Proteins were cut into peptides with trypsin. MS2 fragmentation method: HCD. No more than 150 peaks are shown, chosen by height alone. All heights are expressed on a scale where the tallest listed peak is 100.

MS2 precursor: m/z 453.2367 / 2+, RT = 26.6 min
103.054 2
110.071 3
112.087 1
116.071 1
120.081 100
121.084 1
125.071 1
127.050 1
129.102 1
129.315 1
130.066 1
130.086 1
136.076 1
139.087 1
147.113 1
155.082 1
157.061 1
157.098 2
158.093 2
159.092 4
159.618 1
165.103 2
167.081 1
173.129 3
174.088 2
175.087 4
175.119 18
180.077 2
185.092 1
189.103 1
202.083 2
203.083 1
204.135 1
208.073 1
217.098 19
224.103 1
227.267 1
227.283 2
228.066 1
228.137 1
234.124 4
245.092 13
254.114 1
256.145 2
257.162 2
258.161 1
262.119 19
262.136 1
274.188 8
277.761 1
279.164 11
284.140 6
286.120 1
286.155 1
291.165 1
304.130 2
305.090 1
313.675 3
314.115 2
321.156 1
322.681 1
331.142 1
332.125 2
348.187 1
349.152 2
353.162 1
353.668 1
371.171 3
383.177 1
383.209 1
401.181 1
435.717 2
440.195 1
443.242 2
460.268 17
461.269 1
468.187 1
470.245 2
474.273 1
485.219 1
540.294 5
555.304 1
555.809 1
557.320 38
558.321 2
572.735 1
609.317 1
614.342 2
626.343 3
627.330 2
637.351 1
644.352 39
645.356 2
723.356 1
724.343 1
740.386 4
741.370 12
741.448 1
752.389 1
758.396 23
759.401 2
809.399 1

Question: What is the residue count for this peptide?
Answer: Number of residues: 7.

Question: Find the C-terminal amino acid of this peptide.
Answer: The residue is arginine (R).

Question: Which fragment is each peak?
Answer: y1 at 175.119; y2 at 274.188; y3 at 460.268; y4 at 557.320; y4^2 at 279.164; y5 at 644.352; y5^2 at 322.681; y6 at 758.396; b2 at 262.119; b3 at 349.152; y1-NH3 at 158.093; y2-NH3 at 257.162; y3-NH3 at 443.242; y4-NH3 at 540.294; y5-H2O at 626.343; y5-NH3 at 627.330; y5-H2O^2 at 313.675; y6-H2O at 740.386; y6-NH3 at 741.370; b2-NH3 at 245.092; b3-H2O at 331.142; b3-NH3 at 332.125; a2 at 234.124; a3 at 321.156; int SP-CO at 157.098; int SP-H2O at 167.081; int NS-CO at 174.088; int SP at 185.092; int NS at 202.083; int PW-CO at 256.145; int WV-CO at 258.161; int PW at 284.140; int WV at 286.155; int SPW-H2O at 353.162; int SPW at 371.171; int PWV at 383.209; int NSPW at 485.219; imm. R-NH3 at 112.087; imm. F at 120.081; imm. W at 159.092; imm. F isotope at 121.084; y3 isotope at 461.269; y4 isotope at 558.321; y5 isotope at 645.356; y6 isotope at 759.401

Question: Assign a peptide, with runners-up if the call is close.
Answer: FNSPWVR - 0.99

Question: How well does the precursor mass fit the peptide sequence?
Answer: The error is +3.7 ppm relative to the theoretical m/z of 453.2350.

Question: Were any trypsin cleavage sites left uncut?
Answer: None were missed.

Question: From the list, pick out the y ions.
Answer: y1, y2, y3, y4, y5 and y6.